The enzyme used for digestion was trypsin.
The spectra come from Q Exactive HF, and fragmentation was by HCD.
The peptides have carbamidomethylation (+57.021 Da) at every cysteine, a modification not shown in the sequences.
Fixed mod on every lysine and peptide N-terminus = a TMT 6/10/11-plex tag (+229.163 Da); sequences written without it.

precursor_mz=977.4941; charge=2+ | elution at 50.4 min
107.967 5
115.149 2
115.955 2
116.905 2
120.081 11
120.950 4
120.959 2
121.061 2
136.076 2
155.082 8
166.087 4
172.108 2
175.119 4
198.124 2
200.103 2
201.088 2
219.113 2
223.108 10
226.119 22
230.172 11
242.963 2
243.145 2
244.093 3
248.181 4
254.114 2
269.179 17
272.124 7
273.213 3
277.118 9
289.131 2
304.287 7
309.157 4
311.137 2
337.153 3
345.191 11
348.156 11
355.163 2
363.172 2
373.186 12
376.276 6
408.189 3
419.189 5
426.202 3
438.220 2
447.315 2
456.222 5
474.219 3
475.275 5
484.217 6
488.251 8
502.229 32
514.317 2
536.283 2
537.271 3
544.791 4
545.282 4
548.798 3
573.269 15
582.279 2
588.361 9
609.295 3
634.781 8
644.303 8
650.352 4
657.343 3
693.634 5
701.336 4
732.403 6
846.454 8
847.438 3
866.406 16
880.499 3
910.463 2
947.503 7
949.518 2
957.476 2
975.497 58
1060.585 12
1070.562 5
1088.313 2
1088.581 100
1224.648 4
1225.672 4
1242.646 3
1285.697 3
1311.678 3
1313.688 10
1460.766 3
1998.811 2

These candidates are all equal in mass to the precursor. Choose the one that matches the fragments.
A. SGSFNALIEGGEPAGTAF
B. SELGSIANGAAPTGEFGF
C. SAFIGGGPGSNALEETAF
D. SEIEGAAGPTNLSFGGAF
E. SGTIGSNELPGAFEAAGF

E

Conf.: 99%
Assigned peaks:
mz,ion
166.087,y1
223.108,y2
866.406,y9
475.275,b3
588.361,b4
732.403,b6
846.454,b7
975.497,b8
1088.581,b9
1242.646,b11
1313.688,b12
1460.766,b13
957.476,b8-H2O
1070.562,b9-H2O
1224.648,b11-H2O
947.503,a8
1060.585,a9
1285.697,a12
155.082,internal PG
200.103,internal AAG
201.088,internal EA
219.113,internal AF
226.119,internal PGA
244.093,internal NE
254.114,internal EAA-H2O
272.124,internal EAA
277.118,internal FE
348.156,internal AFE
373.186,internal PGAF
502.229,internal PGAFE
573.269,internal PGAFEA
120.081,imm. F
230.172,whole tag